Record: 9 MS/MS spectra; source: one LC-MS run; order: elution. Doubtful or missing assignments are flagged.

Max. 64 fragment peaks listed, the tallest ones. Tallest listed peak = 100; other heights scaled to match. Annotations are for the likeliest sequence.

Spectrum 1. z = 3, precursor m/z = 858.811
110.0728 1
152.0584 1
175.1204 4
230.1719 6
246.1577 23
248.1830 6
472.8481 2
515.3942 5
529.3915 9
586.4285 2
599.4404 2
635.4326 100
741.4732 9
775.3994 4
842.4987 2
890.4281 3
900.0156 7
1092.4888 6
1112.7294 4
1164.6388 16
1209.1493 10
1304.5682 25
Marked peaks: y1+ at 175.1204; tag ion at 230.1719; y2+ at 246.1577; b2++ at 472.8481; b3++ at 529.3915; b5++ at 635.4326; b7++ at 741.4732; y7+ at 775.3994; b9++ at 842.4987; y8+ at 890.4281; b10++ at 900.0156; y10+ at 1092.4888; b15++ at 1164.6388; y12+ at 1304.5682
Peptide: (tmt)-K(tmt)K(tmt)IPDPDSDDVSEVDAR as its M+1 isotope (confident, 99%)
Theoretical neutral mass: 2572.3953 Da
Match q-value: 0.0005

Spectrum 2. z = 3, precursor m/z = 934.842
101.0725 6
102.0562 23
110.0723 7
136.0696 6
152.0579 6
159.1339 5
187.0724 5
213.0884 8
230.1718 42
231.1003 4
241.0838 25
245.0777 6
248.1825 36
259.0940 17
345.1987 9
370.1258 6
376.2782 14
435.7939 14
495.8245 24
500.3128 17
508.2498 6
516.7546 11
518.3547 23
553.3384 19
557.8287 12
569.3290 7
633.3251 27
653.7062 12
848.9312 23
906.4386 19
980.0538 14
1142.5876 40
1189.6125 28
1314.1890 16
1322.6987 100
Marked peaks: E immonium at 102.0562; tag ion at 230.1718; b1+ at 345.1987; y1+ at 376.2782; y5++ at 495.8245; y3+ at 518.3547; y6++ at 553.3384; b10++ at 848.9312; b11++ at 906.4386; b13++ at 1142.5876
Peptide: (tmt)-DC(cam)FVTGK(tmt)WEDDK(tmt)DAAK(tmt) as its M+1 isotope (leaning, 80%)

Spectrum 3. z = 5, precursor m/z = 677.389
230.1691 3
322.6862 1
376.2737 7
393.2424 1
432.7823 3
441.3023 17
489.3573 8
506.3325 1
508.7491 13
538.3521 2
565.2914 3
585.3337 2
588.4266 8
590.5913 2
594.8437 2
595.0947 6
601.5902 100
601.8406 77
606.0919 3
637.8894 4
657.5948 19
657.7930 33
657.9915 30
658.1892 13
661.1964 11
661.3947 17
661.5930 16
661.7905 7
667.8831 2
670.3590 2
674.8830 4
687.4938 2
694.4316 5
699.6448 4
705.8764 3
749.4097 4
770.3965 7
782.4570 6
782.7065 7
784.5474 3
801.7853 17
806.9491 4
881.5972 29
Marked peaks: tag ion at 230.1691; b4++ at 322.6862; y1+ at 376.2737; y6++ at 441.3023; y2+ at 489.3573; int PPVVI at 506.3325; b7++ at 508.7491; b8++ at 565.2914; y3+ at 588.4266; p-H3PO4^5 at 657.5948; p-H3PO4^5 M+1 at 657.7930; p-H3PO4^5 M+2 at 657.9915; p-H3PO4^5 M+3 at 658.1892; b10++ at 670.3590; y4+ at 687.4938; b11++ at 705.8764; b12++ at 770.3965; y5+ at 784.5474; y6+ at 881.5972
Peptide: (tmt)-SNGREQDLPLAEAVRPK(tmt)T(ph)PPVVIK(tmt) as its M+1 isotope (confident, 99%)
Theoretical neutral mass: 3380.9154 Da
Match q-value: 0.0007

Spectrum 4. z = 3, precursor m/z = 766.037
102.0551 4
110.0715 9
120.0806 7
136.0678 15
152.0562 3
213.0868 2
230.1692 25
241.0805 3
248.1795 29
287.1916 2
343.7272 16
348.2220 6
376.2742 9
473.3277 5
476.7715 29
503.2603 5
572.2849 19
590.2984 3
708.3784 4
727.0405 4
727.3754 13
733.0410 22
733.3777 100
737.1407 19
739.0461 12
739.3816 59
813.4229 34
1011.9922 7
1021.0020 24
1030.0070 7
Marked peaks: E immonium at 102.0551; F immonium at 120.0806; tag ion at 230.1692; b1+ at 287.1916; y3++ at 348.2220; y1+ at 376.2742; y5++ at 476.7715; b3+ at 503.2603; b4-H3PO4+ at 572.2849; p-H3PO4+++ at 733.0410; p-H3PO4+++ M+1 at 733.3777; y11++ at 813.4229
Peptide: (tmt)-GSES(ph)PNSFLDQEYRK(tmt) as its M+1 isotope (leaning, 70%); or (tmt)-GSESPNS(ph)FLDQEYRK(tmt) as its M+1 isotope (doubtful, 5%)

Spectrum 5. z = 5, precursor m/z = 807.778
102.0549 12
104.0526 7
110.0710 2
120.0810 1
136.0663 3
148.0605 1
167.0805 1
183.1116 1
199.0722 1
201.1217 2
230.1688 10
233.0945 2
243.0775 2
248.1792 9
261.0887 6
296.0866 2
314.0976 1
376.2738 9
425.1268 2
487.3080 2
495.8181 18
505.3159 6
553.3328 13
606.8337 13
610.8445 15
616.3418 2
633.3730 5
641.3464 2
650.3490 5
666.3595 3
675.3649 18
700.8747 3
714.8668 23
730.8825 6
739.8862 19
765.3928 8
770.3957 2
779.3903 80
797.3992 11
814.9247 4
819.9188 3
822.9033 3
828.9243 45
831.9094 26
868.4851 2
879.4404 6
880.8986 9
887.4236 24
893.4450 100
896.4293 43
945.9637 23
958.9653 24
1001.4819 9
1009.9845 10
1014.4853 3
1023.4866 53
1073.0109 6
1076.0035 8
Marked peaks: E immonium at 102.0549; M immonium at 104.0526; F immonium at 120.0810; tag ion at 230.1688; int EM-CO at 233.0945; int EM-H2O at 243.0775; int EM at 261.0887; y1+ at 376.2738; y2-H2O+ at 487.3080; y4++ at 495.8181; y2+ at 505.3159; y5++ at 553.3328; b6++ at 606.8337; y6++ at 610.8445; y3-NH3+ at 616.3418; y3+ at 633.3730; b7-H2O++ at 641.3464; b7++ at 650.3490; y7-H2O++ at 666.3595; y7++ at 675.3649; b8++ at 714.8668; y8-H2O++ at 730.8825; y8++ at 739.8862; b9++ at 779.3903; y9++ at 797.3992; b10-H2O++ at 819.9188; b10++ at 828.9243; y10-H3PO4++ at 831.9094; y10++ at 880.8986; b11++ at 893.4450; y11-H3PO4++ at 896.4293; y12-H3PO4++ at 945.9637; b12++ at 958.9653; b13-H2O++ at 1014.4853; b13++ at 1023.4866; b14++ at 1073.0109; y14-H3PO4++ at 1076.0035
Peptide: (tmt)-YEK(tmt)FGESEEVEMEVES(ph)DEEDDK(tmt)QEK(tmt) as its M+1 isotope (confident, 99%)
Theoretical neutral mass: 4032.8734 Da
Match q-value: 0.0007

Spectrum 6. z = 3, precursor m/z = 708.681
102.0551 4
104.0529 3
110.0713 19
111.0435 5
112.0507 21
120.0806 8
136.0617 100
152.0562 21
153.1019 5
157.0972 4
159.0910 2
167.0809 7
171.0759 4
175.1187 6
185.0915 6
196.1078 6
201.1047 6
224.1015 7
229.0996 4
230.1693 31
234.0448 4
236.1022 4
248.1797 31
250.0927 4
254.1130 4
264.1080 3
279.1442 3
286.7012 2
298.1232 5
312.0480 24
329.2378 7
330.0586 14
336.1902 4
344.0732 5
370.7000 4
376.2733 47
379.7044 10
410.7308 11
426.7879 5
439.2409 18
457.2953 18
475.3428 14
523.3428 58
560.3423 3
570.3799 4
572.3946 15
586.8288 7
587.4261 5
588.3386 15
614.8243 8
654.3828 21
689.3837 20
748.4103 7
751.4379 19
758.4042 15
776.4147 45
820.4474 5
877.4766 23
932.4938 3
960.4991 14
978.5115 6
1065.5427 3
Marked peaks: M immonium at 104.0529; F immonium at 120.0806; int SP-CO at 157.0972; int SP-H2O at 167.0809; int SP at 185.0915; int PM-CO at 201.1047; int PM at 229.0996; tag ion at 230.1693; b1+ at 329.2378; y1+ at 376.2733; y5-H3PO4++ at 410.7308; y6-H3PO4++ at 439.2409; b2+ at 457.2953; y2+ at 523.3428; a3+ at 560.3423; b3+ at 588.3386; y3+ at 654.3828; b4+ at 689.3837; y4+ at 751.4379; b5-H2O+ at 758.4042; b5+ at 776.4147; y6-H3PO4+ at 877.4766; b7+ at 960.4991
Peptide: (tmt)-VQMTSPSSTGS(ph)PMFK(tmt) as its M+1 isotope (confident, 99%)
Theoretical neutral mass: 2122.0246 Da

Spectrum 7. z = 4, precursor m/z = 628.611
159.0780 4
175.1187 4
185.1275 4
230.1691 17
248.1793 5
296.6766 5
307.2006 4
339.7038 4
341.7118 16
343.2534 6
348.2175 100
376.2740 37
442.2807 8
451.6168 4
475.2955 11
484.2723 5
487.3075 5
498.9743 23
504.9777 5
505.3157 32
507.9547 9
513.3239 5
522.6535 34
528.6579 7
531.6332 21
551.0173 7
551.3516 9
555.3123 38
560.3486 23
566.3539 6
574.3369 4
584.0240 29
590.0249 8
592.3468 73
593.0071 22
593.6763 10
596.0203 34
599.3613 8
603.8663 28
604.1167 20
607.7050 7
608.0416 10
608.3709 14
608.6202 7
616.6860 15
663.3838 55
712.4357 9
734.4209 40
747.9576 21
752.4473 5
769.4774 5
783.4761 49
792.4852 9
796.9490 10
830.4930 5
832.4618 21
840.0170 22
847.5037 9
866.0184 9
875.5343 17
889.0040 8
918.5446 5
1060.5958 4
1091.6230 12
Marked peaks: int LA at 185.1275; tag ion at 230.1691; y3++ at 296.6766; b3++ at 307.2006; b4-H3PO4++ at 341.7118; y1+ at 376.2740; b8+++ at 484.2723; y2-H2O+ at 487.3075; y2+ at 505.3157; b9+++ at 507.9547; b10+++ at 531.6332; b11+++ at 555.3123; y3-H2O+ at 574.3369; y3+ at 592.3468; b12+++ at 593.0071; p-H3PO4++++ at 603.8663; p-H3PO4++++ M+1 at 604.1167; b13+++ at 616.6860; y4+ at 663.3838; b9-H3PO4++ at 712.4357; y5+ at 734.4209; b10-H3PO4++ at 747.9576; b11-H3PO4++ at 783.4761; b10++ at 796.9490; y12++ at 830.4930; b11++ at 832.4618; b12-H3PO4++ at 840.0170; y6+ at 847.5037; y13++ at 866.0184; b13-H3PO4++ at 875.5343; b12++ at 889.0040; y7+ at 918.5446
Peptide: (tmt)-RVQS(ph)AEK(tmt)LAAALAASEK(tmt) as its M+1 isotope (confident, 99%)
Theoretical neutral mass: 2509.4238 Da
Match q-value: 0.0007

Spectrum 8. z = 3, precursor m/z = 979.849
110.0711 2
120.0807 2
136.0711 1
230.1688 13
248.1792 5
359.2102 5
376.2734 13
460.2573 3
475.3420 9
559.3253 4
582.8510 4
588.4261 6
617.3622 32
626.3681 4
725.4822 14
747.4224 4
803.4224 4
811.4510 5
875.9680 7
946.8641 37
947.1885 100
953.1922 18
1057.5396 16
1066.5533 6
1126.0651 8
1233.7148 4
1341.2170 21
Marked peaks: H immonium at 110.0711; F immonium at 120.0807; tag ion at 230.1688; b1+ at 359.2102; y1+ at 376.2734; b2+ at 460.2573; y2+ at 475.3420; b3+ at 559.3253; b6++ at 582.8510; y3+ at 588.4261; b7-H3PO4++ at 617.3622; y4+ at 725.4822; b9-H3PO4++ at 747.4224; y11++ at 803.4224; b10-H3PO4++ at 811.4510; b11-H3PO4++ at 875.9680; b14-H3PO4++ at 1057.5396; b15-H3PO4++ at 1126.0651; b7-H3PO4+ at 1233.7148
Peptide: (tmt)-ETVFTK(tmt)S(ph)PYQEFTDHLVK(tmt) as its M+1 isotope (confident, 98%)
Theoretical neutral mass: 2935.5341 Da

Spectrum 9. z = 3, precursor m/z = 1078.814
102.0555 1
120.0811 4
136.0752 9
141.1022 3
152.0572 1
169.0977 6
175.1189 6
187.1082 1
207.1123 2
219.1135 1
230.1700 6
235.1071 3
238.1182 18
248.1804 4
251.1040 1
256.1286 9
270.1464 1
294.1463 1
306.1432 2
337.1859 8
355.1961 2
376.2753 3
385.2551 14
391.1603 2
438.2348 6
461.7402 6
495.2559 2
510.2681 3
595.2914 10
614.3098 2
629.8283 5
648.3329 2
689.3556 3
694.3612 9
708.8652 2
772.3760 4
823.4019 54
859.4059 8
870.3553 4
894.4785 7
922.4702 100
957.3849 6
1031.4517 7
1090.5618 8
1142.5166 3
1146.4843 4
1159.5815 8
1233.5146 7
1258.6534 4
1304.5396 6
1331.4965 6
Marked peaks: E immonium at 102.0555; F immonium at 120.0811; Y immonium at 136.0752; int PA-CO at 141.1022; int PA at 169.0977; y1+ at 175.1189; int SV at 187.1082; int SF-CO at 207.1123; int FA at 219.1135; tag ion at 230.1700; int SF at 235.1071; int PAS-H2O at 238.1182; int YS at 251.1040; int PAS at 256.1286; int SFA at 306.1432; int VPAS at 355.1961; y3+ at 385.2551; b3+ at 595.2914; y5-H3PO4+ at 614.3098; b4+ at 694.3612; y7-H3PO4+ at 772.3760; b5+ at 823.4019; y8-H3PO4+ at 859.4059; y7+ at 870.3553; a6+ at 894.4785; b6+ at 922.4702; y8+ at 957.3849; y10-H3PO4+ at 1031.4517; b8+ at 1090.5618; y11-H3PO4+ at 1146.4843; b9-H2O+ at 1159.5815; y12-H3PO4+ at 1233.5146; b10-H2O+ at 1258.6534; y12+ at 1331.4965
Peptide: (tmt)-YSDVEVPASVTGYSFASDGDSGTC(cam)S(ph)PLR as its M+1 isotope (confident, 98%)
Theoretical neutral mass: 3232.4111 Da

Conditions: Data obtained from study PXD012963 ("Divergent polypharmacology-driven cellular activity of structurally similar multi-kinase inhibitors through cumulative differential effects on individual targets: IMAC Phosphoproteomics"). This one is from Homo sapiens. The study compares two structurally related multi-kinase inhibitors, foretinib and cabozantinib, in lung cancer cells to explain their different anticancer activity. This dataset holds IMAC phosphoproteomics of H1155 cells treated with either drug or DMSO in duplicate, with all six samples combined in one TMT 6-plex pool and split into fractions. H1155 cells treated 3 h with 1 µM drug or DMSO; TMT 6-plex labelling, basic pH reversed-phase fractionation into 12 fractions, IMAC phosphopeptide enrichment; nano C18 LC, 120 min gradient, Q Exactive Plus data-dependent MS/MS. Sample conditions: strain: NCI-H1155; material: cells; health: lung cancer cell line; dose: 1 µM; time: 3 h; extract: IMAC phosphopeptide enrichment; tmt channels: DMSO vehicle, foretinib, cabozantinib (duplicates each). The proteins underwent trypsin digestion.